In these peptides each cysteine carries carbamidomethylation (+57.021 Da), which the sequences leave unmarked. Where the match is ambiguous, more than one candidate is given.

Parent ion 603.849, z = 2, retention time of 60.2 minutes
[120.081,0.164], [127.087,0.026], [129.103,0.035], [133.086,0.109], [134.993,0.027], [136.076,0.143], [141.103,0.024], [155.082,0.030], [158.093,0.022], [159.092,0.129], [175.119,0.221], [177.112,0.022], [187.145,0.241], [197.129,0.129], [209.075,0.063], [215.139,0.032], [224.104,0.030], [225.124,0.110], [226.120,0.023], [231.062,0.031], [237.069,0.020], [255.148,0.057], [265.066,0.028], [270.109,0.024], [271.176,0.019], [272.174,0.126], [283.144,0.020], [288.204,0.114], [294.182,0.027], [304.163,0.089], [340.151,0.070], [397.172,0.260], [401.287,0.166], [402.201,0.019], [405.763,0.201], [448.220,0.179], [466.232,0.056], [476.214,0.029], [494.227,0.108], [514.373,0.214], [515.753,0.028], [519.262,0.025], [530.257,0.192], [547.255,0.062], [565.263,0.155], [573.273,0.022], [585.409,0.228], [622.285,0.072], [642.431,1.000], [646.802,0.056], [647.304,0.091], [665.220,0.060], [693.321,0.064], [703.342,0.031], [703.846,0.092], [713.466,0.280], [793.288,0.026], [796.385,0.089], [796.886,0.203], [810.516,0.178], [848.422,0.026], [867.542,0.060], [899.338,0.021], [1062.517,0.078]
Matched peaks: 175.119 [y1+], 288.204 [y2+], 401.287 [y3+], 514.373 [y4+], 585.409 [y5+], 642.431 [y6+], 713.466 [y7+], 810.516 [y8+], 405.763 [y8++], 867.542 [y9+], 225.124 [b2+], 340.151 [b3+], 397.172 [b4+], 494.227 [b5+], 565.263 [b6+], 622.285 [b7+], 693.321 [b8+], 158.093 [y1-NH3+], 271.176 [y2-NH3+], 476.214 [b5-H2O+], 547.255 [b6-H2O+], 197.129 [a2+], 466.232 [a5+], 127.087 [internal-GP-CO], 155.082 [internal-GP], 226.120 [internal-GPA], 270.109 [internal-DGP]
Putative peptide: (pyro)-QLDGPAGALLLR, near certain
PTMs: cyclisation to pyroglutamate on the N-terminus
Chemical formula: C54H91N15O16
Intensity explained: 60%
Protein's organism: Homo sapiens
Precursor neutral mass: 1205.683 Da
Stretches of unproven order: Q1-L2

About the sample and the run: The sample material stems from Homo sapiens. Note that fragmentation was by HCD.